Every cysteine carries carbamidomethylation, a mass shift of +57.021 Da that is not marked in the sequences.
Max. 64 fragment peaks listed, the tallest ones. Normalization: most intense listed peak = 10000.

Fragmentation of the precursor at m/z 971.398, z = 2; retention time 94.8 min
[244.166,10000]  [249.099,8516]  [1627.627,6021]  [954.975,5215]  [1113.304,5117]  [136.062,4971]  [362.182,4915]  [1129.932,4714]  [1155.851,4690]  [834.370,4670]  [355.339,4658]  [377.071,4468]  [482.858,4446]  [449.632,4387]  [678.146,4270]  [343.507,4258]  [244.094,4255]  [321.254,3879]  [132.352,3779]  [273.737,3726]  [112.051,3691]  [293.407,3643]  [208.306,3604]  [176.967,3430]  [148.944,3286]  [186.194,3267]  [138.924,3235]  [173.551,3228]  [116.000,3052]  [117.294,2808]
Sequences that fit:
1. [Gln->pyro-Glu]-QHLENDPGS[Phospho]NEDADIPK [0.60]
Neutral mass: 1940.781 Da
Peak assignments:
[244.166,10000][y2+]  [249.099,8516][b2+]  [1627.627,6021][?]  [954.975,5215][?]  [1113.304,5117][?]  [136.062,4971][?]  [362.182,4915][b3+]  [1129.932,4714][?]  [1155.851,4690][?]  [834.370,4670][?]  [355.339,4658][?]  [377.071,4468][?]  [482.858,4446][?]  [449.632,4387][?]  [678.146,4270][?]  [343.507,4258][?]  [244.094,4255][?]  [321.254,3879][?]  [132.352,3779][?]  [273.737,3726][?]  [112.051,3691][?]  [293.407,3643][?]  [208.306,3604][?]  [176.967,3430][?]  [148.944,3286][?]  [186.194,3267][?]  [138.924,3235][?]  [173.551,3228][?]  [116.000,3052][?]  [117.294,2808][?]

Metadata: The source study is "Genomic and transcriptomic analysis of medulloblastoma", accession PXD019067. The sample analysed here came from Mus musculus. Digestion protease: trypsin. The spectra were recorded on LTQ Orbitrap Elite.